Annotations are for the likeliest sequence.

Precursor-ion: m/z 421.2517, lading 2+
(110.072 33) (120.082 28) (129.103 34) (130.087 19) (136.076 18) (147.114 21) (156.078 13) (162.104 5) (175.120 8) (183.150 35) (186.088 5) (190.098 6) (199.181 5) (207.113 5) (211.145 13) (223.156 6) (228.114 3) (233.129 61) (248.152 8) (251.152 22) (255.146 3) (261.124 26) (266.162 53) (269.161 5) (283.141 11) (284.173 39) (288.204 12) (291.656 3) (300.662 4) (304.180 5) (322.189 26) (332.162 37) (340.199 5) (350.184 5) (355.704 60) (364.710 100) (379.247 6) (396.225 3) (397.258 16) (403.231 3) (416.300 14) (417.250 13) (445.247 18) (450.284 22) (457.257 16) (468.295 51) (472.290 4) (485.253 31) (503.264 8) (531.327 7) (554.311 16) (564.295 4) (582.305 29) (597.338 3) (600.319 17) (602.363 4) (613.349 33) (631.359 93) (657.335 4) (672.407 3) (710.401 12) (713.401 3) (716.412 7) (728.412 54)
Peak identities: 364.710 (y6(2+)) | 631.359 (y5) | 233.129 (int(PY-28)) | 728.412 (y6) | 266.162 (y2-18) | 468.295 (y4) | 284.173 (y2) | 332.162 (int(PYA)) | 183.150 (a2) | 129.103 (y1-18) | 110.072 (Imm-H) | 485.253 (int(YALH)) | 582.305 (int(PYALH)) | 261.124 (int(PY)) | 322.189 (int(ALH)) | 251.152 (int(LH)) | 450.284 (y4-18) | 147.114 (y1) | 130.087 (y1-17) | 136.076 (Imm-Y) | 445.247 (b4) | 397.258 (y3) | 211.145 (b2) | 417.250 (a4) | 379.247 (y3-18) | 223.156 (int(LH-28))
Best match: LPYALHK - 0.99
Molecular formula: C41H64N10O9 | Calculated monoisotopic mass: 840.4858 Da | Explained intensity: 71% | Cleavages seen: 6 of 6 | Organism: Homo sapiens | Neutral mass: 840.489 Da | Residues whose order the peaks leave open: none

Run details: Organism of origin: Homo sapiens. The technique used to fragment the peptides was HCD.